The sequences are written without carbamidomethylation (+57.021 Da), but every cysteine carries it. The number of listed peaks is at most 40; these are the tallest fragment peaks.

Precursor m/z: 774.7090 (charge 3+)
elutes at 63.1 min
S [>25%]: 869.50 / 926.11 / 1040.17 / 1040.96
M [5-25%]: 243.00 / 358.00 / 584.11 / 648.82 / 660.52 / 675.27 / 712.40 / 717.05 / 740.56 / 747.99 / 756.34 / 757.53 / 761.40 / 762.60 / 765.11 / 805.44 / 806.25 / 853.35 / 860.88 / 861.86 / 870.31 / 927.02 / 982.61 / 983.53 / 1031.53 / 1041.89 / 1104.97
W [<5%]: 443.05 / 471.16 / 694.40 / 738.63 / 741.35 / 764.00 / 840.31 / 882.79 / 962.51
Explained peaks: 747.99 y12++; 805.44 y13++; 869.50 y14++; 926.11 y15++; 982.61 y16++; 1040.17 y17++; 1104.97 y18++; 243.00 b2; 358.00 b3; 471.16 b4; 584.11 b5; 694.40 b6-H2O; 712.40 y11++ or b6; 860.88 y14-NH3++ or y14-H2O++
Proposed sequence: LEDLLQDAQDEKEQLNEYK selected as M+1
P(correct): 90%
PTMs: none; Molecular formula: C99H157N25O39; Matched intensity: 56%; Precursor neutral mass: 2321.105 Da (M+1 peak)

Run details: Digest: trypsin. MS2 fragmentation method: CID. Expect fragment mass errors of up to 0.5 m/z.